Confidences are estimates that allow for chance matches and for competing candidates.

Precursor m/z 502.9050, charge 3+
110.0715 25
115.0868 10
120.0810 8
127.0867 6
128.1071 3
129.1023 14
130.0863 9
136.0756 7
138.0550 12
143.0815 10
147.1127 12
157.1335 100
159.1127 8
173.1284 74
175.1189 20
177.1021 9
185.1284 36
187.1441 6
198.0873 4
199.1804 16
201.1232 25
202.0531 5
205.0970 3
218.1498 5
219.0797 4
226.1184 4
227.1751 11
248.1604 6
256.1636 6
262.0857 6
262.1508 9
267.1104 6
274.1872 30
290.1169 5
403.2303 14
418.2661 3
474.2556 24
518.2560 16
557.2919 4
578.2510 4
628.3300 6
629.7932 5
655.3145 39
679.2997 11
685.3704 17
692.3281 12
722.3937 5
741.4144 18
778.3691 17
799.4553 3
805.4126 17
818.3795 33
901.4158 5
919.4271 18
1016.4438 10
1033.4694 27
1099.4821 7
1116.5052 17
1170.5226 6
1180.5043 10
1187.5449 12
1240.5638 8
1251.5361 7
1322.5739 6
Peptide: ALAAM(ox)NTYHDEVR (very high, 99%)
Monoisotopic mass: 1505.6933 Da
Explained intensity: 53%
Backbone bonds with an ion: 11 of 12
Peak assignments: y1 at 175.1189, y2 at 274.1872, y3 at 403.2303, y4 at 518.2560, y5 at 655.3145, y6 at 818.3795, y7 at 919.4271, y8 at 1033.4694, y9 at 1180.5043, y10 at 1251.5361, y11 at 1322.5739, b2 at 185.1284, b3 at 256.1636, y7-H2O at 901.4158, y8-NH3 at 1016.4438, y9-CH4SO at 1116.5052, y10-CH4SO at 1187.5449, a2 at 157.1335, int AA-CO at 115.0868, int AA at 143.0815, int AM(ox) at 219.0797, int M(ox)N at 262.0857, int AAM(ox) at 290.1169, Imm-H at 110.0715, Imm-Y at 136.0756

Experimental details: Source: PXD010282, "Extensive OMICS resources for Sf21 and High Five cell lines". Species listed for the study: Spodoptera frugiperda and Trichoplusia ni. The proteins underwent trypsin digestion. These are deconvoluted peaks, so an ion of higher charge, the precursor included, can appear at its 1+ m/z.